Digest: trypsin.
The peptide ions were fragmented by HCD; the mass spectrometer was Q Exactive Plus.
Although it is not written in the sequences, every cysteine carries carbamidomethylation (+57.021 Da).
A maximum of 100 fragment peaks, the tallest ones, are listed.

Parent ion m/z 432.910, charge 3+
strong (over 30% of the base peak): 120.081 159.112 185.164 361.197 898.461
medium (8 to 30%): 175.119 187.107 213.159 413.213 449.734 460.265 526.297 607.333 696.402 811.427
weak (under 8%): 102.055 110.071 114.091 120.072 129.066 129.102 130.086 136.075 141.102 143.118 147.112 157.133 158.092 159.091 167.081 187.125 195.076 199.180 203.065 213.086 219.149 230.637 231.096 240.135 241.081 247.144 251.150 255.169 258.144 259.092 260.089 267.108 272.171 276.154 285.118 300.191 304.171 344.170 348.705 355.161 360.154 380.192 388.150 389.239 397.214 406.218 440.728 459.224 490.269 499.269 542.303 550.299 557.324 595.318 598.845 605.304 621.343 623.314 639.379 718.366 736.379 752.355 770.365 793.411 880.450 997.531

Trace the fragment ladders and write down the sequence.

Precursor (3+) at m/z 432.910: neutral mass 1295.708 Da.

y ions read from the C-terminal end; the starting point is water plus a proton (19.018):
y1 147.112: +128.094 = K
y2 276.154: +129.042 = E
y3 413.213: +137.059 = H
y4 526.297: +113.084 = L/I
y5 639.379: +113.082 = L/I
y6 696.402: +57.023 = G
y7 811.427: +115.025 = a mass that would fit D
y8 898.461: +87.034 = S
y9 997.531: +99.070 = V
The last y ion falls 299.18 short of MH+, which corresponds to a stretch that the mass alone does not identify

b ions in order from the N-terminus, measured from a proton (1.007):
b2 187.107: +186.100 = possibly S + V
b3 300.191: +113.084 = L/I

These steps get as far as (186.100 Da)LVS(115.025 Da)GLLHEK, leaving the gaps open. I and L are not distinguished.

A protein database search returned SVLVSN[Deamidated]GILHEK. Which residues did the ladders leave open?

Gap 186.100 -> SV (186.100)
Gap 115.025 -> N[Deamidated] (115.027)
The peptide's calculated mass is 1295.709 Da.

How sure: confident
Fragment matches:
mz,ion
147.112,y1
276.154,y2
413.213,y3
526.297,y4
639.379,y5
696.402,y6
348.705,y6²⁺
811.427,y7
406.218,y7²⁺
898.461,y8
449.734,y8²⁺
997.531,y9
499.269,y9²⁺
187.107,b2
300.191,b3
129.102,y1-H2O
130.086,y1-NH3
258.144,y2-H2O
793.411,y7-H2O
397.214,y7-H2O²⁺
880.450,y8-H2O
440.728,y8-H2O²⁺
159.112,a2
185.164,internal-VL-CO
203.065,internal-SN[Deamidated]
213.159,internal-VL
251.150,internal-LH
260.089,internal-SN[Deamidated]G
267.108,internal-HE
380.192,internal-LHE
102.055,E immonium
110.071,H immonium